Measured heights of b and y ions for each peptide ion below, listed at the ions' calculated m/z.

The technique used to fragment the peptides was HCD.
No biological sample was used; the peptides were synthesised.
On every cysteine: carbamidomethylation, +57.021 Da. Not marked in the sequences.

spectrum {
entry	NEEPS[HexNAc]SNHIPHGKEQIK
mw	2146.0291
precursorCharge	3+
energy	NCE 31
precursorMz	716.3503
     mass INTENSITY     label
   147.11      12.0        y1
   244.09      71.0        b2
   373.14      37.0        b3
   388.26       4.0        y3
   517.30       4.0        y4
   702.41       7.0        y6
   839.43       5.0     y13++
   887.96      30.0     y14++
   936.53     100.0        y8
   952.48       5.0     y15++
  1049.61      12.0        y9
}

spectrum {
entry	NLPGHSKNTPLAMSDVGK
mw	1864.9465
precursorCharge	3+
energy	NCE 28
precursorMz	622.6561
     mass INTENSITY     label
   147.11       2.0        y1
   204.13       4.0        y2
   228.13      19.0        b2
   303.20      12.0        y3
   325.19       4.0        b3
   418.23       1.0        y4
   459.24      14.0      y9++
   475.25       3.0      b9++
   505.26       3.0        y5
   636.30       6.0        y6
   674.35       3.0     y13++
   707.34      15.0        y7
   742.88       6.0     y14++
   771.39       6.0     y15++
   782.38       5.0     b15++
   819.92     100.0     y16++
   820.42      86.0        y8
   848.44       1.0        b8
   917.48      16.0        y9
   949.48       4.0        b9
}

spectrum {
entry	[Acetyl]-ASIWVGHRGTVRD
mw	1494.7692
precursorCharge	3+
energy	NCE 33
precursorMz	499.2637
     mass INTENSITY     label
   201.09       6.0        b2
   314.17       5.0        b3
   352.20       1.0      y6++
   420.73       3.0      y7++
   449.24      24.0      y8++
   490.26       4.0        y4
   498.77      38.0      y9++
   500.25       2.0        b4
   547.28       4.0        y5
   591.81     100.0     y10++
   648.35      12.0     y11++
   691.87      19.0     y12++
}

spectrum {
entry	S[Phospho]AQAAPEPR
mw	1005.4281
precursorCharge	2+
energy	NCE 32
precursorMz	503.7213
     mass INTENSITY     label
   175.12       5.0        y1
   239.04       2.0        b2
   249.64       6.0      y4++
   272.17      22.0        y2
   367.10      16.0        b3
   401.21       3.0        y3
   438.14       4.0        b4
   498.27      81.0        y4
   569.30      49.0        y5
   640.34     100.0        y6
   768.40       5.0        y7
   839.44       2.0        y8
}

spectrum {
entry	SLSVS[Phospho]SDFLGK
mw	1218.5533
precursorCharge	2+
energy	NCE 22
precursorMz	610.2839
     mass INTENSITY     label
   147.11       3.0        y1
   201.12      59.0        b2
   204.13      23.0        y2
   288.16      20.0        b3
   317.22       6.0        y3
   387.22       2.0        b4
   464.29       6.0        y4
   466.71       4.0      y8++
   510.23      76.0      y9++
   566.77       5.0     y10++
   579.31       4.0        y5
   666.35       9.0        y6
   833.34      50.0        y7
   932.41      19.0        y8
  1019.44     100.0        y9
}

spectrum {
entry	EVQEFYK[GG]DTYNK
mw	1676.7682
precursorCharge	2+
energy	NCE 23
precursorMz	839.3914
     mass INTENSITY     label
   147.11      15.0        y1
   229.12      13.0        b2
   261.16      30.0        y2
   357.18      32.0        b3
   424.22      19.0        y3
   486.22      34.0        b4
   523.25       1.0      y7++
   525.27      33.0        y4
   596.79       4.0      y8++
   633.29      27.0        b5
   640.29      48.0        y5
   661.31       6.0      y9++
   725.34     100.0     y10++
   766.34       2.0     b11++
   774.87      14.0     y11++
   796.35      17.0        b6
   882.43      60.0        y6
  1038.49      13.0        b7
  1045.49      77.0        y7
  1153.52      12.0        b8
  1192.56      56.0        y8
  1254.56       5.0        b9
  1321.61      44.0        y9
  1417.63       5.0       b10
  1449.66      13.0       y10
  1531.67       5.0       b11
}

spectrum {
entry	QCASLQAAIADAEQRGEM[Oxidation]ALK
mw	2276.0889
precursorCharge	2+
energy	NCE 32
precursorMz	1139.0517
     mass INTENSITY     label
   147.11      33.3        y1
   260.20      41.7        y2
   289.10      58.3        b2
   360.13      58.3        b3
   447.17      33.3        b4
   478.27      25.0        y4
   560.25      41.7        b5
   688.31      33.3        b6
   759.35      16.7        b7
   795.40      16.7     y15++
   830.38      25.0        b8
   859.43      16.7     y16++
   943.47      25.0        b9
   948.49      25.0        y8
  1148.57      66.7       y10
  1263.60      33.3       y11
  1334.64     100.0       y12
  1447.72      75.0       y13
  1518.76      58.3       y14
  1589.80      50.0       y15
  1717.85      33.3       y16
}

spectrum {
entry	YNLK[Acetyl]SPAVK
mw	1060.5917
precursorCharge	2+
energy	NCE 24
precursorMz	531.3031
     mass INTENSITY     label
   147.11      17.0        y1
   246.18       5.0        y2
   278.11      92.0        b2
   317.22       2.0        y3
   373.20       1.0      b6++
   391.20      25.0        b3
   392.75      37.0      y7++
   414.27      22.0        y4
   449.77      20.0      y8++
   501.30      69.0        y5
   561.30      12.0        b4
   648.34       5.0        b5
   671.41      71.0        y6
   784.49     100.0        y7
   816.43       3.0        b7
   898.54      21.0        y8
   915.49       7.0        b8
}

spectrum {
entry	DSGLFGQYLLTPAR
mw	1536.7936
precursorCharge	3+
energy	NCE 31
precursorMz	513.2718
     mass INTENSITY     label
   172.11       3.8      y3++
   175.12      38.5        y1
   203.07      65.4        b2
   246.16       7.7        y2
   260.09     100.0        b3
   343.21      26.9        y3
   373.17      53.9        b4
   444.26      30.8        y4
   520.24      11.5        b5
   557.34      57.7        y5
   670.42      26.9        y6
   705.32      11.5        b7
   833.49      26.9        y7
   868.38      11.5        b8
  1018.57       3.8        y9
}

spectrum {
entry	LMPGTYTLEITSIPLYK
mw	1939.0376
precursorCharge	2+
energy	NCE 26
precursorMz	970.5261
     mass INTENSITY     label
   147.11       2.0        y1
   245.13       2.0        b2
   310.18       2.0        y2
   520.31      18.0        y4
   663.32       2.0        b6
   720.43       3.0        y6
   821.48       5.0        y7
   848.46     100.0     y15++
   913.98       3.0     y16++
   934.56       4.0        y8
  1063.60       6.0        y9
  1277.74       4.0       y11
  1440.80       2.0       y12
}

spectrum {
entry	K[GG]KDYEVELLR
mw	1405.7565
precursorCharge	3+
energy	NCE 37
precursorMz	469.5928
     mass INTENSITY     label
   175.12      57.0        y1
   288.20      17.0        y2
   401.29      49.0        y3
   530.33     100.0        y4
   582.82       5.0      y9++
   629.40      38.0        y5
   649.33       6.0        b4
   758.44       8.0        y6
   778.37      15.0        b5
   921.50       7.0        y7
  1036.53      18.0        y8
}

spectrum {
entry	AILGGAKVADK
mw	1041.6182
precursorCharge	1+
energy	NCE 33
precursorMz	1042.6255
     mass INTENSITY     label
   147.11       8.0        y1
   185.13      21.0        b2
   262.14       6.0        y2
   298.21       9.0        b3
   333.18      16.0        y3
   355.23       6.0        b4
   412.26      25.0        b5
   432.25      23.0        y4
   483.29      53.0        b6
   560.34      41.0        y5
   611.39      33.0        b7
   631.38      14.0        y6
   688.40      17.0        y7
   710.46     100.0        b8
   745.42      36.0        y8
   781.49      43.0        b9
   858.50      32.0        y9
   896.52      38.0       b10
}

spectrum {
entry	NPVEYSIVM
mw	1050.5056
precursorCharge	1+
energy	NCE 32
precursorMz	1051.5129
     mass INTENSITY     label
   212.10      48.0        b2
   249.13      13.0        y2
   311.17      82.0        b3
   440.21     100.0        b4
   603.28      24.0        b5
   690.31      19.0        b6
}

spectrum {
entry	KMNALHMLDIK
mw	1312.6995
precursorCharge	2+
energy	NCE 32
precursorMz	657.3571
     mass INTENSITY     label
   147.11      88.0        y1
   260.14       8.0        b2
   260.20     100.0        y2
   310.18      40.0      y5++
   348.19      10.0      b6++
   375.22      10.0        y3
   413.71      10.0      b7++
   470.25      12.0      b8++
   488.31      10.0        y4
   527.76      66.0      b9++
   558.31      16.0        b5
   593.31      20.0     y10++
   619.35      22.0        y5
   695.37      22.0        b6
   756.41      28.0        y6
   826.41      14.0        b7
   869.49      12.0        y7
   939.49      16.0        b8
   940.53      12.0        y8
  1054.52      88.0        b9
  1167.60      20.0       b10
  1185.61      22.0       y10
}